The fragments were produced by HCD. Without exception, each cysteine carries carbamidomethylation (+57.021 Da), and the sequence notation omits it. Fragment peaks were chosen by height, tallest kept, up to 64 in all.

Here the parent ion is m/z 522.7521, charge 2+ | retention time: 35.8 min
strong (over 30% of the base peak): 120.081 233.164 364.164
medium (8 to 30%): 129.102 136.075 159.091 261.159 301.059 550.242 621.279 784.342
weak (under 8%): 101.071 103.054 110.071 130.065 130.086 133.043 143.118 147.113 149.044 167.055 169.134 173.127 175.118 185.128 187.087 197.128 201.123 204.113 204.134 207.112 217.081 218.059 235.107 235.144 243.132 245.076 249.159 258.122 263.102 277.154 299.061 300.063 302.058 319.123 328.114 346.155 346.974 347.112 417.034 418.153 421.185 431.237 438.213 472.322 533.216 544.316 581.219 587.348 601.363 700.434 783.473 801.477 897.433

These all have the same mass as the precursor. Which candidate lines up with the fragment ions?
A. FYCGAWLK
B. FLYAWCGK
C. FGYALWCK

FLYAWCGK (B). Matched b and y ions stand at 2 for A, 8 for B and 2 for C.

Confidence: 0.99
Peak annotations: 120.081: F immonium | 233.164: a2 | 364.164: y3 | 784.342: y6 | 136.075: Y immonium | 159.091: W immonium | 550.242: y4 | 621.279: y5 | 261.159: b2 | 129.102: y1-H2O | 235.107: internal YA | 204.134: y2 | 147.113: y1 | 421.185: internal YAW | 207.112: internal YA-CO | 258.122: internal AW | 130.086: y1-NH3 | 133.043: C(cam) immonium | 249.159: internal LY-CO | 897.433: y7 | 418.153: internal AWC | 277.154: internal LY | 581.219: internal YAWC | 218.059: internal CG | 346.155: y3-H2O | 533.216: y4-NH3